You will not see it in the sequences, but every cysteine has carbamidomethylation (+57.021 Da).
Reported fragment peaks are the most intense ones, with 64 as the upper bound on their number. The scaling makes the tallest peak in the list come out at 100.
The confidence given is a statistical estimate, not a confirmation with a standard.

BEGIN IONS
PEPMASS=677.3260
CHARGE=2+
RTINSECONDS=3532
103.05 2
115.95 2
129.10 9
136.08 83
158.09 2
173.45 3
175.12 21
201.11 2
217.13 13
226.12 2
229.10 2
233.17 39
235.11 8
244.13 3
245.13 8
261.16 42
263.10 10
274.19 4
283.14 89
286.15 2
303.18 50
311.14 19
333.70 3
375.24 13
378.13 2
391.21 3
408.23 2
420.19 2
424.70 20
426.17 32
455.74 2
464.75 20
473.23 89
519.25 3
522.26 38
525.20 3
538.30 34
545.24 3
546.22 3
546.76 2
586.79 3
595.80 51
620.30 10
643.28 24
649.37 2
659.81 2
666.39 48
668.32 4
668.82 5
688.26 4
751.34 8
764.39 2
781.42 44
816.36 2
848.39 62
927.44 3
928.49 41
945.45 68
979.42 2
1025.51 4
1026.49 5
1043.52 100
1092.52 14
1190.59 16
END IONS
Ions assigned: 175.12 y1, 274.19 y2, 375.24 y3, 538.30 y4, 666.39 y5, 333.70 y5²⁺, 781.42 y6, 391.21 y6²⁺, 928.49 y7, 464.75 y7²⁺, 1043.52 y8, 522.26 y8²⁺, 1190.59 y9, 595.80 y9²⁺, 311.14 b2, 426.17 b3, 688.26 b5, 816.36 b6, 979.42 b7, 158.09 y1-NH3, 649.37 y5-NH3, 764.39 y6-NH3, 455.74 y7-H2O²⁺, 1025.51 y8-H2O, 1026.49 y8-NH3, 586.79 y9-H2O²⁺, 283.14 a2, 668.32 p-H2O²⁺, 668.82 p-NH3²⁺, 235.11 int. FD-CO, 244.13 int. DK, 263.10 int. FD, 378.13 int. DFD, 525.20 int. FDFD, 136.08 imm. Y
Peptide call: YFDFDKYTVR, near certain
Calculated monoisotopic mass: 1352.6401 Da
Precursor mass error: -2.0 ppm
Explained intensity: 60%
Protein match: Peptidoglycan-associated lipoprotein (pal, A0AA86ALS5)
Protein positions: 62-71
Species: Sulfurospirillum multivorans
Observed mass: 1352.637 Da
Termini: one end was not made by the enzyme

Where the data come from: Species listed for the study: Sulfurospirillum multivorans and Sulfurospirillum cavolei NBRC 109482. Sample conditions: material: cells; extract: crude extract, short SDS gel cleanup. The proteins had been digested by trypsin. Peptides were fragmented with HCD and the spectra were recorded on Orbitrap Fusion.